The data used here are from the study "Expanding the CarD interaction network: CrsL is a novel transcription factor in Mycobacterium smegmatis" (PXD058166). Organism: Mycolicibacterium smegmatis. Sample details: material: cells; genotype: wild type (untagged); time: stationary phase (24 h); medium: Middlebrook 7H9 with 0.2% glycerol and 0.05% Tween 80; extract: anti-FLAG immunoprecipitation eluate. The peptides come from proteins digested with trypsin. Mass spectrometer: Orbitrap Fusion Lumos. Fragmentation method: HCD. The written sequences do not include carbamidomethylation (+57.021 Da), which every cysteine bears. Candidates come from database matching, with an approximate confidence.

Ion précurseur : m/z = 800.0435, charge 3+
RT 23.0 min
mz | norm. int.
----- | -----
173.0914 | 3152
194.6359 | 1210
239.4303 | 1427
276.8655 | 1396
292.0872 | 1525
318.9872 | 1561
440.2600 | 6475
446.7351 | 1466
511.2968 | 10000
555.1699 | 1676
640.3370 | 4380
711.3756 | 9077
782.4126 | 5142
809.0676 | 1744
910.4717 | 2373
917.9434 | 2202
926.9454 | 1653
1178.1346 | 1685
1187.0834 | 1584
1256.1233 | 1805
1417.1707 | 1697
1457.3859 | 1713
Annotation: 440.2600 (y4); 511.2968 (y5 +A); 640.3370 (y6 +E); 711.3756 (y7 +A); 782.4126 (y8 +A); 910.4717 (y9 +Q); 173.0914 (b2 +TA); 446.7351 (y9-18^2)
Candidate peptides: {"TAEASSPATADAQTGEQAAEAPAPR": "very likely"}
Modifications: none
Formula: C97H156N30O41
Calculated monoisotopic mass: 2397.1044 Da
Intensity explained: 65%
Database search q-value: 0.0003
Source protein: Transcription termination factor Rho (rho, I7G6F1)
Position in protein: 99-123
Protein's organism: Mycolicibacterium smegmatis
Measured neutral mass: 2397.109 Da
Residues the ladder does not order: T1-A2, E3-E16, P22-R25